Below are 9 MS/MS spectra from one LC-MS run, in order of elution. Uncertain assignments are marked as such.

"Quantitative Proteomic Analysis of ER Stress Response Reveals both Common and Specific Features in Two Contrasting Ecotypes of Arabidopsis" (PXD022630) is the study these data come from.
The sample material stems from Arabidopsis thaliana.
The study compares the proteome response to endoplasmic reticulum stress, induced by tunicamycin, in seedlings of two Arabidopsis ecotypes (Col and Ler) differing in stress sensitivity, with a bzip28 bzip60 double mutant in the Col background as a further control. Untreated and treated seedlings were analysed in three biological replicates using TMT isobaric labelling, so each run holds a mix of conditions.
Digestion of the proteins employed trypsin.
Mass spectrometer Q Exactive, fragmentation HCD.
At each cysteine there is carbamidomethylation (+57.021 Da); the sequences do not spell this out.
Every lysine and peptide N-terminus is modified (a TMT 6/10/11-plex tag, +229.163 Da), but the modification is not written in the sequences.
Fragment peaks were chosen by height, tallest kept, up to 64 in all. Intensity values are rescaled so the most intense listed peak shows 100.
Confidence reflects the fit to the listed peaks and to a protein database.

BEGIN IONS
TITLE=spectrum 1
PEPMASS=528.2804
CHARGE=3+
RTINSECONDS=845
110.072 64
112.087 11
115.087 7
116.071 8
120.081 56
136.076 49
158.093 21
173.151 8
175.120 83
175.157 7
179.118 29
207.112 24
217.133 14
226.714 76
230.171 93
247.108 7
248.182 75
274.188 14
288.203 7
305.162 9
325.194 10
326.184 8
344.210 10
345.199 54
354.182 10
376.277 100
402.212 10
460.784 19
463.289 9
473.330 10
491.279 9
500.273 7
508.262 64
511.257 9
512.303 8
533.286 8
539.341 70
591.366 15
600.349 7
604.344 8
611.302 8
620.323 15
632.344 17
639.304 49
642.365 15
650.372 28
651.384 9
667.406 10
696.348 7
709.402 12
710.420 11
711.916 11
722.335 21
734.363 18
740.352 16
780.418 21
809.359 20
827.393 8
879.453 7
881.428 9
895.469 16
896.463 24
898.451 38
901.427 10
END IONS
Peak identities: y1 +K (376.28), y2 +Y (539.34), y3 +Q (667.41), b1 +D (345.20), b2 +Y (508.26), b3 +M (639.30), b4 +T (740.35), b5 +S (827.39), y3-NH3 (650.37), b4-H2O (722.34), a3 (611.30), imm. Y (136.08), tag ion (230.17), y3-NH3 13C (651.38)
Candidate: DYMTSSQYK picked at isotope +2 (0.99)
Measured neutral mass: 1581.819 Da (M+2 peak)

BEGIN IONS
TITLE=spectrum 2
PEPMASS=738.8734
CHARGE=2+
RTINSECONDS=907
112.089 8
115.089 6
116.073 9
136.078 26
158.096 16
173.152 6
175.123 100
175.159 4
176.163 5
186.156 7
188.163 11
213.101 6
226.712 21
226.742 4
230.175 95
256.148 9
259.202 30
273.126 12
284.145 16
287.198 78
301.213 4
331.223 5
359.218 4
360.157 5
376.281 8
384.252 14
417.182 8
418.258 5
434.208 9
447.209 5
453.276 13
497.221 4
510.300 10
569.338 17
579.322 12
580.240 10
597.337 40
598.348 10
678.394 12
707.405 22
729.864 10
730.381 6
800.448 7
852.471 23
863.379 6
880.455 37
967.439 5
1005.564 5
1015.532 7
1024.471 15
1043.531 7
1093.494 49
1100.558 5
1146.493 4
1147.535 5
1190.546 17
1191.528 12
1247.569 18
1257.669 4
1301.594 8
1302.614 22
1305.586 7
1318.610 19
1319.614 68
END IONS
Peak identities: y1 +R (175.12), y4 +GSD (434.21), y8 (967.44), y9 +G (1024.47), y10 +S[Dehydrated] (1093.49), y11 +P (1190.55), b1 +G (287.20), b2 +P (384.25), b3 +S[Dehydrated] (453.28), b4 +G (510.30), b5 +S (597.34), b8 +PWY (1043.53), b9 +G (1100.56), b11 +SD (1302.61), y1-NH3 (158.10), y2-NH3 (273.13), y3-NH3 (360.16), y4-NH3 (417.18), y7-NH3 (863.38), b5-H2O (579.32), a1 (259.20), a5 (569.34), a8 (1015.53), p-H2O++ (729.86), int PW-CO (256.15), int PW (284.15), int PWY (447.21), imm. R-NH3 (112.09), imm. Y (136.08), tag ion (230.18), b5 13C (598.35)
Candidate: GPS[Dehydrated]GSPWYGSDR (0.90)
Measured neutral mass: 1475.732 Da

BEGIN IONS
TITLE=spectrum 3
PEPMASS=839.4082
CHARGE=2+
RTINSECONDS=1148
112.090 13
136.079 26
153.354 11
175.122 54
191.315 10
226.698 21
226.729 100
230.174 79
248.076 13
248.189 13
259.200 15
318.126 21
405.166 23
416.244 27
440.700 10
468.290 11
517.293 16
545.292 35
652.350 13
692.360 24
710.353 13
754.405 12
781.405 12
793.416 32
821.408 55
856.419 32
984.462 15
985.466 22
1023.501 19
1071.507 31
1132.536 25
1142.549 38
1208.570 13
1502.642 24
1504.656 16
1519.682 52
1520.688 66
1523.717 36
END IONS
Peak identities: y1 +R (175.12), y7 (856.42), y8 +E (985.47), y9 +F (1132.54), b2 +GE (416.24), b3 +E (545.29), b4 +F (692.36), b5 +E (821.41), b7 +YS (1071.51), b8 +A (1142.55), y2-NH3 (318.13), y3-NH3 (405.17), a1 (259.20), a3 (517.29), a5 (793.42), int SC (248.08), imm. R-NH3 (112.09), imm. Y (136.08), tag ion (230.17)
Candidate: GEEFEYSAISCR picked at isotope +1 (0.99)
Measured neutral mass: 1676.802 Da (M+1 peak)

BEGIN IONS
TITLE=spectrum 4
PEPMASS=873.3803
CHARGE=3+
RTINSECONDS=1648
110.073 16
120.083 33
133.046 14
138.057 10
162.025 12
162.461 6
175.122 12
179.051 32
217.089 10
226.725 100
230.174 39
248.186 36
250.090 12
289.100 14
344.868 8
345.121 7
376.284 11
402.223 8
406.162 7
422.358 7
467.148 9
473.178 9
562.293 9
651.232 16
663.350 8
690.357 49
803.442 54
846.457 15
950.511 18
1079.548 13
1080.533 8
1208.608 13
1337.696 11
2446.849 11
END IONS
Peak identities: y1 +C (179.05), y2 +A (250.09), y4 +CG (467.15), y6 +PS (651.23), b3 +TCA (562.29), b4 +Q (690.36), b5 +I (803.44), b6 +F (950.51), b7 +E (1079.55), b8 +E (1208.61), y3-H2O (289.10), int DT (217.09), int FEE (406.16), imm. F (120.08), imm. C(cam) (133.05), tag ion (230.17)
Candidate: TCAQIFEEAGCDTPASPSCGAC (0.90)
Measured neutral mass: 2617.119 Da

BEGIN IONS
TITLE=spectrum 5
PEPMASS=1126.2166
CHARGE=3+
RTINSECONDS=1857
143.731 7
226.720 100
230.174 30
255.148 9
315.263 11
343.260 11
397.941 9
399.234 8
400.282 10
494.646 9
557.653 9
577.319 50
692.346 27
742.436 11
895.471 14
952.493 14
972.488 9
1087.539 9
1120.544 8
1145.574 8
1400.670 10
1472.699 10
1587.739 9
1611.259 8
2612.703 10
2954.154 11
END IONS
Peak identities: y5 (577.32), y6 +D (692.35), y14 (1472.70), y15 +D (1587.74), b1 +L (343.26), b2 +G (400.28), b6 (742.44), b8 +DD (972.49), b9 +D (1087.54), b14++ (952.49), y2-NH3 (255.15), a1 (315.26), tag ion (230.17)
Candidate: LGLGGDDDDTKQDDTSSSFGVDDGFTPR picked at isotope +1 (0.65); or LGLGGDDDDTKQ[Deamidated]DDTSSSFGVDDGFTPR (0.25)
A deamidated peptide is hard to tell from a heavier isotope of the unmodified one.
Measured neutral mass: 3375.628 Da (M+1 peak)

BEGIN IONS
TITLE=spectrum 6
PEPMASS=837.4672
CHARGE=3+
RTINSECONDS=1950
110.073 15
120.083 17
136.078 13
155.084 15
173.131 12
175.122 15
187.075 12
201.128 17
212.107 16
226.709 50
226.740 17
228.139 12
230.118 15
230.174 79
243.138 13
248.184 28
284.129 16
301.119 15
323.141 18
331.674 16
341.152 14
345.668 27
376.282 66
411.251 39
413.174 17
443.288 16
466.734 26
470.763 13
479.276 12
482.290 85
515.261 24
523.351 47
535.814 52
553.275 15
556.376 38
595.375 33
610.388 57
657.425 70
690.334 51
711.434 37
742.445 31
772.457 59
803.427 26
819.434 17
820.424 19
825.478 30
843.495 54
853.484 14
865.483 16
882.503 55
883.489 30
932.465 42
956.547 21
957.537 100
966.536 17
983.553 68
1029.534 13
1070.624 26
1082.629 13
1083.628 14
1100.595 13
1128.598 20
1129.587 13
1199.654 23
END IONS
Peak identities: y1 +K (376.28), y2 +F (523.35), y3 +S (610.39), y4 +T (711.43), y5 +N (825.48), y6 +G (882.50), y7 +T (983.55), y8 +V (1082.63), b2 +VN (443.29), b3 +L (556.38), b4 +T (657.43), b5 +N[Deamidated] (772.46), b6 +A (843.50), b7 +N (957.54), b8 +L (1070.62), b9 +E (1199.65), y6-NH3 (865.48), y7-NH3 (966.54), int TV-CO (173.13), int N[Deamidated]A (187.08), int TV (201.13), int GAT-H2O (212.11), int NL (228.14), int GAT (230.12), int LE (243.14), int N[Deamidated]AN (301.12), imm. F (120.08), tag ion (230.17), y8 13C (1083.63)
Candidate: VNLTN[Deamidated]ANLEGATVTGNTSFK (0.99)
Measured neutral mass: 2509.380 Da

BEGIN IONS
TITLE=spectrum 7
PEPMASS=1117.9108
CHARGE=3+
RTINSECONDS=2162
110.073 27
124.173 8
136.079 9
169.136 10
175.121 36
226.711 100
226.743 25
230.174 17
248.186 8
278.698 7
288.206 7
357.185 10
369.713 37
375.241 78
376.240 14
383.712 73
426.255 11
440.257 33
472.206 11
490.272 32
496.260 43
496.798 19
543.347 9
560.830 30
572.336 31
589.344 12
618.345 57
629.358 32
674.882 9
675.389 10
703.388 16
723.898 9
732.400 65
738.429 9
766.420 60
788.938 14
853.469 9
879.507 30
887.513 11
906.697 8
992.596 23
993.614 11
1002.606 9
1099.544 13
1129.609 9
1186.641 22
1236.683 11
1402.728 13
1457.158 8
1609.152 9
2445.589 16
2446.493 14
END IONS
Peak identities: y1 +R (175.12), y2 +L (288.21), y3 +S (375.24), y4 +N[Deamidated] (490.27), y5 +V (589.34), y6 +N (703.39), y8 +AL (887.51), y11 +GAN (1129.61), y12 +G (1186.64), y14 +SE (1402.73), b3 +LND (572.34), b4 +G (629.36), b5 +H (766.42), b5++ (383.71), b6 +I (879.51), b6++ (440.26), b7 +L (992.60), b7++ (496.80), b8++ +Q (560.83), b9++ +D (618.35), b10++ +I (674.88), b11++ +D (732.40), b12++ +I (788.94), b13++ +E (853.47), b11-NH3++ (723.90), a5 (738.43), int LQD (357.19), int QDID (472.21), imm. H (110.07), tag ion (230.17), y3 13C (376.24), b10++ 13C (675.39), b7 13C (993.61)
Candidate: LNDGHILQDIDIEDQSEGGANALNVN[Deamidated]SLR picked at isotope +1 (0.90)
Measured neutral mass: 3350.711 Da (M+1 peak)

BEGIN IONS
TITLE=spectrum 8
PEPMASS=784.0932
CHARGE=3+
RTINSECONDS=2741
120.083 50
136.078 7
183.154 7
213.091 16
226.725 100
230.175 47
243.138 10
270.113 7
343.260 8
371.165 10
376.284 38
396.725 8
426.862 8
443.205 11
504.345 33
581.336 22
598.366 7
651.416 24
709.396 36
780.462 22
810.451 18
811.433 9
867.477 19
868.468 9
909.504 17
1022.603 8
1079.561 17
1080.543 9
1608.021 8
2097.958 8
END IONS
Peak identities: y1 +K (376.28), y2 +Q (504.35), y3 +F (651.42), y4 +E (780.46), y5 +E (909.50), y6 +L (1022.60), b3 +FGF (581.34), b4 +Q (709.40), b5 +T (810.45), b6 +G (867.48), b8 +PD (1079.56), int PD (213.09), int LE (243.14), int GPD (270.11), int TGPD (371.17), imm. F (120.08), tag ion (230.18), b6 13C (868.47)
Candidate: FGFQTGPDFTLEEFQK picked at isotope +1 (0.99)
Measured neutral mass: 2349.258 Da (M+1 peak)

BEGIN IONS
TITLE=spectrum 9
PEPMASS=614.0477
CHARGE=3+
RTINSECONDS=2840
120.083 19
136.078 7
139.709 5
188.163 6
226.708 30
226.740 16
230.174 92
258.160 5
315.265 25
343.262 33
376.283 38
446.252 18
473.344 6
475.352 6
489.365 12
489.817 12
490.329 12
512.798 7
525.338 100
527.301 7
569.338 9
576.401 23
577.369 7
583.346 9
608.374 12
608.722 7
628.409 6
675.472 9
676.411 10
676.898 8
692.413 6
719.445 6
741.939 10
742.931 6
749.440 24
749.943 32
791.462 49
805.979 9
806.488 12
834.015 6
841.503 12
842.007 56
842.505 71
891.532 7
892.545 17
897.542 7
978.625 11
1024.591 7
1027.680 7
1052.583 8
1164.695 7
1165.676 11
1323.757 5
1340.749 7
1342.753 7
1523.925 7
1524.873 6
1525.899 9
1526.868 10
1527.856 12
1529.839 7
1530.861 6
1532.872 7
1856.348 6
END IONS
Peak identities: nothing assigned
Candidate: not identified
Measured neutral mass: 1839.121 Da